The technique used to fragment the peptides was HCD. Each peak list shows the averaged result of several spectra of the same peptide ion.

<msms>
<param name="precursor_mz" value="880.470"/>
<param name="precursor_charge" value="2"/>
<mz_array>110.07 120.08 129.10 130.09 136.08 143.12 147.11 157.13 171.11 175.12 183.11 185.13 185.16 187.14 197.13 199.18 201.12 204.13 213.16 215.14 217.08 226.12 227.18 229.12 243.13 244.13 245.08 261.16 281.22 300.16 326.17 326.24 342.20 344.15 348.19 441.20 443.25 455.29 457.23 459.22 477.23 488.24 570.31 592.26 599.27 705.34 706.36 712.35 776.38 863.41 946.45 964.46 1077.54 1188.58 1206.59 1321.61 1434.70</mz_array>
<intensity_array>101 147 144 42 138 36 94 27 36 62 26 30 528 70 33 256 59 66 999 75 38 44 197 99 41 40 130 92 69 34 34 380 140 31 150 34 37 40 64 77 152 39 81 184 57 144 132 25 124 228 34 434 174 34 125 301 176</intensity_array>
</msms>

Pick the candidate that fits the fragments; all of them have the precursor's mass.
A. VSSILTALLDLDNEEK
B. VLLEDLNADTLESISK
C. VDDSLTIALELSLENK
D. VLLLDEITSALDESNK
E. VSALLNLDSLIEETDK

Option D.

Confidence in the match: 0.99
Peak annotations: y_1-H2O 129.10; y_1-NH3 130.09; y_1 147.11; AL-CO internal 157.13; AL internal 185.13; a_2 185.16; IT-CO internal 187.14; IT-H2O internal 197.13; LL-CO internal 199.18; LD-CO internal 201.12; b_2 213.16; IT internal 215.14; ES internal 217.08; LL internal 227.18; LD internal 229.12; EI internal 243.13; y_2-NH3 244.13; DE internal 245.08; y_2 261.16; ALD internal 300.16; b_3 326.24; LLD internal 342.20; y_3 348.19; LLLD internal 455.29; y_4-H2O 459.22; y_4 477.23; y_5 592.26; y_6 705.34; y_7 776.38; y_8 863.41; y_9-H2O 946.45; y_9 964.46; y_10 1077.54; y_11-H2O 1188.58; y_11 1206.59; y_12 1321.61; y_13 1434.70